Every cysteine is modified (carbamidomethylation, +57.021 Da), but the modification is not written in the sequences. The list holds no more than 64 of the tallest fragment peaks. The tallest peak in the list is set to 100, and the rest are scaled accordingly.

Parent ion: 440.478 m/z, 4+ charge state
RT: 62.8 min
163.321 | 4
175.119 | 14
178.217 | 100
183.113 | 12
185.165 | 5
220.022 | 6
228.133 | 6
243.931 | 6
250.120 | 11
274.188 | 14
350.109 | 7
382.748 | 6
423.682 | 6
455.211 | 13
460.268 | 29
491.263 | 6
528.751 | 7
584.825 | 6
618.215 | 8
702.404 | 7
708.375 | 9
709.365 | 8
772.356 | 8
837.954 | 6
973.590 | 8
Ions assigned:
  175.119 y1
  228.133 b2
  274.188 y2
  460.268 y3
  702.404 y4
Proposed peptides:
- LNYSDHDVIK(+114.04)WVR: probable, 90%
Elemental formula: C79H119N23O23
Theoretical neutral mass: 1757.8849 Da
Share of listed intensity explained: 23%
Protein: AP-2 complex subunit mu (AP2M1, Q96CW1)
Order taken from the database: L1-N2, Y3-I9

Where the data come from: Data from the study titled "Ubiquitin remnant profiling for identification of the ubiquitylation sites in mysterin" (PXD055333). Organism: Homo sapiens. Conditions of this sample: strain: HEK293T; material: cells; genotype: mysterin RZ finger mutant (H4509A) overexpression; extract: K-ε-GG ubiquitin remnant peptide enrichment. Digestion was done with trypsin. Precursors were fragmented using HCD; instrument: Orbitrap Fusion Lumos.